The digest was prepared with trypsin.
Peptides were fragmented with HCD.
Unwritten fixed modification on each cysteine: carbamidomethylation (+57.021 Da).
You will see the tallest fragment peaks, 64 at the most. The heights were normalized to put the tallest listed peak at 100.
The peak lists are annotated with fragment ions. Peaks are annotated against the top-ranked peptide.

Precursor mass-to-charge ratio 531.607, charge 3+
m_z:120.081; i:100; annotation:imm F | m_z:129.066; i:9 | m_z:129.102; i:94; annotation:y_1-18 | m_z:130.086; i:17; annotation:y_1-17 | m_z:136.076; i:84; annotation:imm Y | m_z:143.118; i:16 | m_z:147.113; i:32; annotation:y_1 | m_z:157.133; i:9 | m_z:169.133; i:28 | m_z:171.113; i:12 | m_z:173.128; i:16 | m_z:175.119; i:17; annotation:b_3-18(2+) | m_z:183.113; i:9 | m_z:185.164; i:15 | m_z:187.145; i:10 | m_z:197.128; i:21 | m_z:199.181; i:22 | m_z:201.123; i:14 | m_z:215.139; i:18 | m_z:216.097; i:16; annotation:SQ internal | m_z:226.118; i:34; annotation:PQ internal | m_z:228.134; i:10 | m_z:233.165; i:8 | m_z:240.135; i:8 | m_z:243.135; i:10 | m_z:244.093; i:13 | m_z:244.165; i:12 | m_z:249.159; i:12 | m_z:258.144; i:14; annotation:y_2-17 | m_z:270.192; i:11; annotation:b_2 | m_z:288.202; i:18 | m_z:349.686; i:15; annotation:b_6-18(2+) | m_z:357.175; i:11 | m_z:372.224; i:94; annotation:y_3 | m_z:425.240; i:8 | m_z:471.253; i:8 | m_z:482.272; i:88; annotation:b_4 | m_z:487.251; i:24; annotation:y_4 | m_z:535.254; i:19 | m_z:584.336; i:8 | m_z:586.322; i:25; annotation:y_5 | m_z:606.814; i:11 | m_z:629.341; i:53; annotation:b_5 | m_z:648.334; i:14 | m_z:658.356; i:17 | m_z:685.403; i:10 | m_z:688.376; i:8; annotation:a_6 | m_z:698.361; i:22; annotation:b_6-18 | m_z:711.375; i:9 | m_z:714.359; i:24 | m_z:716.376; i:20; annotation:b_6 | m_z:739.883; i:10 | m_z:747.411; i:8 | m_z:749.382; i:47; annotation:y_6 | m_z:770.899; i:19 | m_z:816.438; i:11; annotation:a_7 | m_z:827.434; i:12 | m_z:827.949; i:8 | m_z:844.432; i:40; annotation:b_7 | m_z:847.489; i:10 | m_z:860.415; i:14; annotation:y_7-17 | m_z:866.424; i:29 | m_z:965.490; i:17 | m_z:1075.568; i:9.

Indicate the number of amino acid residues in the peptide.
The peptide is 13 residues long.

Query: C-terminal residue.
K (lysine).

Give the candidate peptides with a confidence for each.
1) RLPDFSQYVDPQK (prob. 0.99)